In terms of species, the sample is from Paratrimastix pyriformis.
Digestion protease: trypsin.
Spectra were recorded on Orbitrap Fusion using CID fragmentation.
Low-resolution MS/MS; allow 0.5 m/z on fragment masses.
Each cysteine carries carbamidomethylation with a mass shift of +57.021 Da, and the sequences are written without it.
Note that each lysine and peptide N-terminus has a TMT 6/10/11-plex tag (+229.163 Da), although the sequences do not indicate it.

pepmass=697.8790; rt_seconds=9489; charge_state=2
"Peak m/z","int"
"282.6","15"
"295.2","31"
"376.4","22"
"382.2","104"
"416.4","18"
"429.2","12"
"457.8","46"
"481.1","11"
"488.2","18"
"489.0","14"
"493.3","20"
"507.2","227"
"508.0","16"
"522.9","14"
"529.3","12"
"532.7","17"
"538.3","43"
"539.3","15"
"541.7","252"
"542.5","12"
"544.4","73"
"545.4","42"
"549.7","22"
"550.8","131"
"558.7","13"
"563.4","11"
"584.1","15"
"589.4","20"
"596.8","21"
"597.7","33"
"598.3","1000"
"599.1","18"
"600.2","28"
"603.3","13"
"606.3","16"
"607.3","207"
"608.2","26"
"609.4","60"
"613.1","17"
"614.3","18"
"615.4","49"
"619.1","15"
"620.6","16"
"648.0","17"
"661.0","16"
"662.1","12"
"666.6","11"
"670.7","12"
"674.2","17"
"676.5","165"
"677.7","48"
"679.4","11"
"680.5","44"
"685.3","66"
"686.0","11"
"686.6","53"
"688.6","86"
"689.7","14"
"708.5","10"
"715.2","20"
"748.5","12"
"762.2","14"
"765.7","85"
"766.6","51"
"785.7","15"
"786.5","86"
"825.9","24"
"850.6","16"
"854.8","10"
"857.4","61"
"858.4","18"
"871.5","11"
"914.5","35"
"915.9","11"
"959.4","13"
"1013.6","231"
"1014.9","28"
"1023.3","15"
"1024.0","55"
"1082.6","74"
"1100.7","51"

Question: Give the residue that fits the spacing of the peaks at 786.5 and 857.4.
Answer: Peak-to-peak difference 70.9; matches alanine (A), residue mass 71.0.

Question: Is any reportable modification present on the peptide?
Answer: Nope.

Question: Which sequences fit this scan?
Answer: ADIWAAGVSLY
How sure: 99%

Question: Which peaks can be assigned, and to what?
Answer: 295.2: y2; 382.2: y3; 538.3: y5; 609.4: y6; 680.5: y7; 786.5: b5; 857.4: b6; 914.5: b7; 1013.6: b8; 1100.7: b9; 1082.6: b9-H2O; 688.6: prec-H2O^2; 539.3: y5 iso1; 858.4: b6 iso1

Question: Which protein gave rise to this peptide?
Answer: CAMK protein kinase (PAPYR_6893, A0ABQ8UIU9), residues 1491 to 1501.